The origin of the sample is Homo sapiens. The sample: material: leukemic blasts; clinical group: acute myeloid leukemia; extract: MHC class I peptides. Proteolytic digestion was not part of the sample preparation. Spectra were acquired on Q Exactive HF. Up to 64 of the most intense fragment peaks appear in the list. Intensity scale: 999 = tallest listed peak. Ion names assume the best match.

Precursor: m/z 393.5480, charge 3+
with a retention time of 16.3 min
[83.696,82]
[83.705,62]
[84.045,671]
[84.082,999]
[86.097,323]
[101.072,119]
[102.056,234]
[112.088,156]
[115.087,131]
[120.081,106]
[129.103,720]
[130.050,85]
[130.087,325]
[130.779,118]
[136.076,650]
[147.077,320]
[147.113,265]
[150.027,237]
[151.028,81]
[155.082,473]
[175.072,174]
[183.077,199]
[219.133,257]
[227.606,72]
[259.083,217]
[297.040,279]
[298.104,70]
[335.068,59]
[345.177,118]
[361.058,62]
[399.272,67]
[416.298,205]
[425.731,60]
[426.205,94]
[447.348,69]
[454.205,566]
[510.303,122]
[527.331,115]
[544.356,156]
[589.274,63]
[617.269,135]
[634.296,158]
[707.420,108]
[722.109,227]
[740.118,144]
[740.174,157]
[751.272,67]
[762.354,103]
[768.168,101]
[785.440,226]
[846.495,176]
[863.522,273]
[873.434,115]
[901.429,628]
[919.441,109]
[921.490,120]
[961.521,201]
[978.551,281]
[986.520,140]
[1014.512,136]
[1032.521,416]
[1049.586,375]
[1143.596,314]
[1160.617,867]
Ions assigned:
  84.045 imm. E-H2O
  84.082 imm. K-NH3
  86.097 imm. L/I
  101.072 imm. Q
  102.056 a1
  112.088 imm. R-NH3
  129.103 y1-H2O
  130.087 y1-NH3
  136.076 imm. Y
  147.113 y1
  183.077 b2-H2O
  227.606 b4-H2O^2
  298.104 b3-H2O
  399.272 y3-NH3
  416.298 y3
  454.205 b4-H2O
  527.331 y4-NH3
  544.356 y4
  617.269 b5-H2O
  707.420 y5
  846.495 y6-NH3
  863.522 y6
  901.429 b7-H2O
  919.441 b7
  961.521 y7-NH3
  978.551 y7
  1014.512 b8-H2O
  1032.521 b8
  1049.586 y8
Peptide candidates:
* EADRYQRLK | 0.99
Modifications: none; Molecular formula: C50H83N17O16; Calculated mass: 1177.6204 Da; Precursor mass error: +1.5 ppm; Explained intensity: 59%; Bonds covered: 8 of 8; Source protein: Structural maintenance of chromosomes protein 1A (SMC1A, Q14683); Position in protein: 205-213